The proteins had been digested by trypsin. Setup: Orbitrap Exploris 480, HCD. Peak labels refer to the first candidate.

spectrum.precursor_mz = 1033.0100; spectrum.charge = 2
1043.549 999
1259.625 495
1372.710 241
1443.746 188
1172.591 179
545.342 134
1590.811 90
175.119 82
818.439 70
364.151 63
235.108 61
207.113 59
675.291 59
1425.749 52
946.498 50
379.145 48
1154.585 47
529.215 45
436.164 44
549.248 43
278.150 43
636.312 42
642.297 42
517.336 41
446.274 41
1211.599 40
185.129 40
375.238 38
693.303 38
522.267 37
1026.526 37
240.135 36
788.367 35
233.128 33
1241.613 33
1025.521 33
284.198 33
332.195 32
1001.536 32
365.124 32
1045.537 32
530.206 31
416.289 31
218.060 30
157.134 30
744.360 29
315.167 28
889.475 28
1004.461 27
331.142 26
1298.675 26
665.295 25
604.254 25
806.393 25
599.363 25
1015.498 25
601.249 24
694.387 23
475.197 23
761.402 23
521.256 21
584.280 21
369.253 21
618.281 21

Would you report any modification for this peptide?
Yes, specifically carbamidomethylation on C5.

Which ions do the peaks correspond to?
175.119 y1; 375.238 y3; 446.274 y4; 545.342 y5; 818.439 y8; 889.475 y9; 946.498 y10; 1043.549 y11; 1172.591 y12; 1259.625 y13; 1372.710 y14; 1443.746 y15; 1590.811 y16; 315.167 b4; 475.197 b5; 693.303 b7; 806.393 b8; 1026.526 y11-NH3; 1154.585 y12-H2O; 1241.613 y13-H2O; 1425.749 y15-H2O; 240.135 b3-H2O; 604.254 b6-H2O; 675.291 b7-H2O; 1004.461 b10-H2O; 157.134 internal-AL-CO; 185.129 internal-AL; 218.060 internal-GC(cam); 331.142 internal-LGC(cam); 332.195 internal-FAL; 379.145 internal-C(cam)FA; 436.164 internal-GC(cam)FA

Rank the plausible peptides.
GSLGC(cam)FALSEPGAGTDVASIR
Match confidence: 99%

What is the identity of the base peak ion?
The signal at m/z 1043.549 corresponds to y11, namely the last 11 residues (PGAGTDVASIR), charge 1+.

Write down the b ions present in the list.
b4, b5, b7 and b8.

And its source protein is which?
Short-chain specific acyl-CoA dehydrogenase, mitochondrial (A0A8R1WP78), residues 147 to 167; number of other genes with the same peptide: 2.